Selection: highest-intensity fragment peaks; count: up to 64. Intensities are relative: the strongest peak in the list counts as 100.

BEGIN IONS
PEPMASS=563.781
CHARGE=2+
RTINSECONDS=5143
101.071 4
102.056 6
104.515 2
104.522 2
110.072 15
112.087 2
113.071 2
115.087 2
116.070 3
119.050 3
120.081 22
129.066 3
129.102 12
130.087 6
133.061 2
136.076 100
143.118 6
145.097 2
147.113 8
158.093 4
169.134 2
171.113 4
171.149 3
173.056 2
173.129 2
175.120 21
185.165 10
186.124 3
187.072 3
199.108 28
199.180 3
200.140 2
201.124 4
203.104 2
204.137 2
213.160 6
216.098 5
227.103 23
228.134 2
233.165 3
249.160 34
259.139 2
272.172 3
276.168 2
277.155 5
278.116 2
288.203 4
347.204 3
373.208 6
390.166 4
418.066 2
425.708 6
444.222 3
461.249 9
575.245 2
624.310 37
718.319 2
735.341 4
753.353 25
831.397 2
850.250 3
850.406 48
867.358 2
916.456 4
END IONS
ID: YLPEYNATR
Match probability: 99%
Elemental formula: C51H75N13O16
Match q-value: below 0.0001
Organism: Bordetella bronchiseptica
Fragment ions: 136.08 is imm(Y) | 850.41 is y7 | 624.31 is y5 | 249.16 is a2 | 199.11 is internal-PE-CO | 753.35 is y6 | 227.10 is internal-PE | 175.12 is y1 | 461.25 is y4 | 102.06 is imm(E) | 425.71 is y7++ | 277.16 is b2 | 158.09 is y1-NH3 | 390.17 is internal-PEY | 735.34 is y6-H2O | 347.20 is y3 | 444.22 is y4-NH3 | 276.17 is y2 | 575.25 is internal-PEYNA | 112.09 is imm(R-NH3) | 278.12 is internal-YN

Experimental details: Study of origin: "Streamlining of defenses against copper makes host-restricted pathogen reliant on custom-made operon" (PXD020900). The sample derives from Bordetella bronchiseptica. Sample conditions: material: cells; medium: Stainer-Scholte medium. Protease used: trypsin. Mass spectrometer used: Q Exactive.